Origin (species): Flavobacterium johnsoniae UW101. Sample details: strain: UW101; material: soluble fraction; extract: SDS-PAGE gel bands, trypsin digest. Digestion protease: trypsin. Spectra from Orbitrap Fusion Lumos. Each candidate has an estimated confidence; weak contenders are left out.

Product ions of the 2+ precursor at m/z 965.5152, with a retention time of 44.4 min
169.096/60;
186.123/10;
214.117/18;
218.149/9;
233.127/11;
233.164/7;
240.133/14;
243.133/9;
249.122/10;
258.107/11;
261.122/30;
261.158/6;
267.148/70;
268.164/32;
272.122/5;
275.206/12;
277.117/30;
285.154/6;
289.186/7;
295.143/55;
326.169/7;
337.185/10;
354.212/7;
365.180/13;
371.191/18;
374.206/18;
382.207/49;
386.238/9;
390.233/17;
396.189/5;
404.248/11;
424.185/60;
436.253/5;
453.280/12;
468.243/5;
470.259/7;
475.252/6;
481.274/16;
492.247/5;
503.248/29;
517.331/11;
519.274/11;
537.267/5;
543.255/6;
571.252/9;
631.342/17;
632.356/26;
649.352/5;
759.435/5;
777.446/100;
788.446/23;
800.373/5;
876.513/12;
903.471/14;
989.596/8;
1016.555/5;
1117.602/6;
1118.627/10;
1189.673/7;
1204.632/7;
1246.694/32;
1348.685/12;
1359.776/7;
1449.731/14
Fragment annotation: y2 +KK (275.206); y3 +E (404.248); y4 +I (517.331); y6 +PY (777.446); y7 +V (876.513); y8 +L (989.596); y10 +AE (1189.673); y11 +G (1246.694); y12 +I (1359.776); b2 +FF (295.143); b3 +E (424.185); b4 +F (571.252); y3-H2O (386.238); y6-H2O (759.435); a2 (267.148); a3 (396.189); a4 (543.255); internal GAE (258.107); internal IGAE (371.191); internal PYI (374.206); internal PYIE (503.248); internal FEFI (537.267); internal PYIEK (631.342)
Top candidate: FFEFIGAELVPYIEKK
Certainty: 99%
Elemental formula: C96H140N18O24 | Explained intensity: 48% | Bonds covered: 11 of 15 | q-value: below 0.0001 | Source protein: Esterase (Fjoh_0827, A5FLR2) | Protein's organism: Flavobacterium johnsoniae | Observed mass: 1929.016 Da